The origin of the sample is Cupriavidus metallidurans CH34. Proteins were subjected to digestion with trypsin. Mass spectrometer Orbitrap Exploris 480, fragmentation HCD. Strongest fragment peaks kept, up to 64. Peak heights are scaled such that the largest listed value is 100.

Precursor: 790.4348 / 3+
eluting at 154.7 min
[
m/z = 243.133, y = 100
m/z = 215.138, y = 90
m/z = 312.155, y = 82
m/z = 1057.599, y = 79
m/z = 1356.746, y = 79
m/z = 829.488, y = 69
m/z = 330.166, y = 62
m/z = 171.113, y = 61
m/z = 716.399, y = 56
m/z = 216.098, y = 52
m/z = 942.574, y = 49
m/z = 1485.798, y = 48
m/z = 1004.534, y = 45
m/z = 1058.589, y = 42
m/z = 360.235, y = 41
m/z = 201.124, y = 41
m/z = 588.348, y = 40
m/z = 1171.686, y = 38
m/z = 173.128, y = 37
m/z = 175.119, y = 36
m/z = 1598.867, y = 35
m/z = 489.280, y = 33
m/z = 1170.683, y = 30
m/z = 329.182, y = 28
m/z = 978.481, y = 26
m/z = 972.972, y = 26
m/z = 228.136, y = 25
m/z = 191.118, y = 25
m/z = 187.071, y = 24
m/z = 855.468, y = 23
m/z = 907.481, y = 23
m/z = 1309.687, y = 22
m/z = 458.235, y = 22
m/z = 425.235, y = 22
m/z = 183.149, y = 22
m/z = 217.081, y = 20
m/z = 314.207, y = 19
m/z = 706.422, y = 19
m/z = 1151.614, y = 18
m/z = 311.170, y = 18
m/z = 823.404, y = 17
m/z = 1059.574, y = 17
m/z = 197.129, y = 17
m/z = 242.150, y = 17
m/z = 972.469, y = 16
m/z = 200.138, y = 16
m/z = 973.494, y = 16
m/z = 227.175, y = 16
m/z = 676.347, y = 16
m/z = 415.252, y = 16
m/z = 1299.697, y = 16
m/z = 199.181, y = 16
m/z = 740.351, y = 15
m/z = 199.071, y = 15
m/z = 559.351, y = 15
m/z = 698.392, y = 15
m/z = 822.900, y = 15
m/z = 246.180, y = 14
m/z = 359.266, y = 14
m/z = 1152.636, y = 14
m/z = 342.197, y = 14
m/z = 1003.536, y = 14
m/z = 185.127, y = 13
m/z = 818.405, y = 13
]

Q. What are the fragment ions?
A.
243.13,b2
215.14,a2
312.16,b3-H2O
1057.60,y8
1356.75,y11
829.49,y6
330.17,b3
716.40,y5
216.10,internal SQ
942.57,y7
1485.80,y12
360.24,y2
201.12,internal SL
588.35,y4
1171.69,y9 13C
173.13,internal SL-CO
175.12,y1
1598.87,y13
489.28,y3
1170.68,y9
329.18,internal LSQ
228.14,internal QV
187.07,internal EG
855.47,y14-NH3++
907.48,y15++
425.24,b4-H2O
217.08,internal ES
314.21,internal SLL
311.17,internal LSQ-H2O
242.15,internal QL
200.14,internal QV-CO
227.18,internal LL
415.25,y6++
199.18,internal LL-CO
199.07,internal ES-H2O
698.39,y5-H2O

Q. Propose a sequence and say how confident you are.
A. LESLLSQLEGEIDILQVEK[+57.0215]R (0.90)

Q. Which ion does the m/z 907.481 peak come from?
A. m/z 907.481 represents y15++, namely the last 15 residues (SQLEGEIDILQVEKR), charge 2+.